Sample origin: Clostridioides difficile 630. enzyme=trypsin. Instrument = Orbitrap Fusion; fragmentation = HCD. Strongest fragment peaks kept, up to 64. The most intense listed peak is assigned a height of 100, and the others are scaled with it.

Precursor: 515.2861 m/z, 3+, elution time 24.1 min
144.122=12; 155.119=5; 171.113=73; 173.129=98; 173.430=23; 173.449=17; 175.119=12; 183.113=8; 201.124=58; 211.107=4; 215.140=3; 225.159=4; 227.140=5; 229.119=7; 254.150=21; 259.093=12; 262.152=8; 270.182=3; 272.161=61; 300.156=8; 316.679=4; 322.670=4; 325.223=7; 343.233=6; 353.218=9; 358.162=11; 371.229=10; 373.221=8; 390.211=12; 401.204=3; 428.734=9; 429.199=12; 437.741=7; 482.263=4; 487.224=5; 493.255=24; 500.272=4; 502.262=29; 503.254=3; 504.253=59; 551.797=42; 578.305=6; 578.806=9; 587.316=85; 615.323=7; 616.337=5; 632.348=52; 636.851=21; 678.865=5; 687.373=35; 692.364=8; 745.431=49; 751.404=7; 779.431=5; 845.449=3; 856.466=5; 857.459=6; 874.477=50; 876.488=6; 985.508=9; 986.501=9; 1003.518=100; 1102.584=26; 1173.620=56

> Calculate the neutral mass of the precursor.
With 1.00728 as the proton mass, (m/z − 1.00728) × 3 = 1542.836 Da.

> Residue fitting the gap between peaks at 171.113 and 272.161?
The gap equals 101.048 and corresponds to threonine (T), which has a residue mass of 101.048.

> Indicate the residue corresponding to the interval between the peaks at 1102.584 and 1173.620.
Delta = 71.036; match: alanine (A) (residue mass 71.037).

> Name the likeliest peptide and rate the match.
AVTVAVEELKNQSR (99%)

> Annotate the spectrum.
175.119: y1
262.152: y2
390.211: y3
504.253: y4
632.348: y5
316.679: y5^2
745.431: y6
373.221: y6^2
874.477: y7
437.741: y7^2
1003.518: y8
502.262: y8^2
1102.584: y9
551.797: y9^2
1173.620: y10
587.316: y10^2
636.851: y11^2
687.373: y12^2
171.113: b2
272.161: b3
371.229: b4
487.224: y4-NH3
615.323: y5-NH3
856.466: y7-H2O
428.734: y7-H2O^2
985.508: y8-H2O
493.255: y8-H2O^2
578.305: y10-H2O^2
578.806: y10-NH3^2
678.865: y12-NH3^2
254.150: b3-H2O
353.218: b4-H2O
343.233: a4
173.129: int(VT-CO)
183.113: int(VT-H2O)
201.124: int(VT)
211.107: int(VE-H2O)
229.119: int(VE)
259.093: int(EE)
270.182: int(VAV)
300.156: int(AVE)
358.162: int(VEE)
429.199: int(AVEE)
500.272: int(EELK)